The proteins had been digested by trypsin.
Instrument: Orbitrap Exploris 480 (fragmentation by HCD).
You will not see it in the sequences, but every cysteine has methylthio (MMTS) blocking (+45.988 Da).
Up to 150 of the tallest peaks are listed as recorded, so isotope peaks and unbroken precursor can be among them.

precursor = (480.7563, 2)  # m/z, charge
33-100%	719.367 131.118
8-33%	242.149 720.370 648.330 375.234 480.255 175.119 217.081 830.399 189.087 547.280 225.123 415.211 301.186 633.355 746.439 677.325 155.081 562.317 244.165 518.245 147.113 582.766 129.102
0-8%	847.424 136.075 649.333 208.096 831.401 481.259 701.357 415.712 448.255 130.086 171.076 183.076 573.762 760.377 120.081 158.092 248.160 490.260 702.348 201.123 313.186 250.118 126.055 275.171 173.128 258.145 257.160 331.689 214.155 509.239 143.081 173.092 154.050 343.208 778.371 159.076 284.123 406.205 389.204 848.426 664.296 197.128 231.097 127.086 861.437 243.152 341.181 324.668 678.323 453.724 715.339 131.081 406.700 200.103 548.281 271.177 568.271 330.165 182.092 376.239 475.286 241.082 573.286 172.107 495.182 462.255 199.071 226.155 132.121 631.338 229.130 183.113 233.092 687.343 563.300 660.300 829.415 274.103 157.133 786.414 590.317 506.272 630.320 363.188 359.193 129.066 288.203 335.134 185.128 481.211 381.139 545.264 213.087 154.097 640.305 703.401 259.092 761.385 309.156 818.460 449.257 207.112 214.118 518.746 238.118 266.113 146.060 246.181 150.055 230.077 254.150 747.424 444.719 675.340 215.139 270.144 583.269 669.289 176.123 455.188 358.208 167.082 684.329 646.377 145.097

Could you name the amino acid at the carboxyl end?
R (arginine).

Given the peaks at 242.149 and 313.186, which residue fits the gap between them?
Spacing 71.037 -> alanine (A), residue mass 71.037.

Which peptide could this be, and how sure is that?
#1 LQATGDSLR, firm

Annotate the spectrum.
- 175.119: y1+
- 288.203: y2+
- 375.234: y3+
- 490.260: y4+
- 547.280: y5+
- 648.330: y6+
- 324.668: y6++
- 719.367: y7+
- 847.424: y8+
- 242.149: b2+
- 313.186: b3+
- 158.092: y1-NH3+
- 271.177: y2-NH3+
- 358.208: y3-NH3+
- 630.320: y6-H2O+
- 701.357: y7-H2O+
- 829.415: y8-H2O+
- 830.399: y8-NH3+
- 415.211: y8-H2O++
- 225.123: b2-NH3+
- 568.271: b6-H2O+
- 214.155: a2+
- 131.081: internal TG-CO
- 145.097: internal AT-CO
- 155.081: internal AT-H2O
- 159.076: internal TG
- 172.107: internal QA-CO
- 173.092: internal AT
- 173.128: internal SL-CO
- 183.113: internal SL-H2O
- 200.103: internal QA
- 201.123: internal SL
- 274.103: internal TGD
- 176.123: y1+ 13C
- 243.152: b2+ 13C
- 376.239: y3+ 13C
- 415.712: y8-H2O++ 13C
- 548.281: y5+ 13C
- 649.333: y6+ 13C
- 720.370: y7+ 13C
- 831.401: y8-NH3+ 13C
- 848.426: y8+ 13C

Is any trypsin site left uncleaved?
The peptide contains none.

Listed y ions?
y1, y2, y3, y4, y5, y6, y7 and y8.